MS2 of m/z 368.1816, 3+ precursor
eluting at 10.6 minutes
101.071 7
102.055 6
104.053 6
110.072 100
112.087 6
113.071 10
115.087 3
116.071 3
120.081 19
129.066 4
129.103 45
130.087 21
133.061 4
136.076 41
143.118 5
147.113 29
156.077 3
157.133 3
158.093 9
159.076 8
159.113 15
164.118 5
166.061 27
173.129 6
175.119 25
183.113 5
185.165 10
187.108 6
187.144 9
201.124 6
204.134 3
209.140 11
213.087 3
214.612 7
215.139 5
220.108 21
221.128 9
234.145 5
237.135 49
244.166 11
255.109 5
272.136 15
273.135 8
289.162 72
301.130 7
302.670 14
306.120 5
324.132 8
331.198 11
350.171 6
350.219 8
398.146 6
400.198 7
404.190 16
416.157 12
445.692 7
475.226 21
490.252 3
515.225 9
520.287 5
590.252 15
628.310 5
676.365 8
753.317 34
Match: LVHYDADNR [confident]
Modifications: none | Molecular formula: C47H71N15O16 | Monoisotopic mass: 1101.5203 Da | Intensity explained: 56% | Observed mass: 1101.523 Da | Order not shown by the fragments: L1-V2
Peak identities: 110.072: Imm-H; 112.087: Imm-R-NH3; 136.076: Imm-Y; 158.093: y1-NH3; 175.119: y1; 185.165: a2; 209.140: int VH-CO; 237.135: int VH; 272.136: y2-NH3; 273.135: int HY-CO; 289.162: y2; 301.130: int HY; 350.219: b3; 400.198: int VHY; 404.190: y3; 416.157: int HYD; 445.692: y7++; 475.226: y4; 515.225: int VHYD; 590.252: y5; 628.310: b5; 753.317: y6

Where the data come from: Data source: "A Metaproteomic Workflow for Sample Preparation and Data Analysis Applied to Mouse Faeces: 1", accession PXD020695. The sample: organism: mouse gut metagenome; material: faeces. Proteolysis: trypsin. Peptides were fragmented with HCD and the spectra were recorded on Q Exactive HF.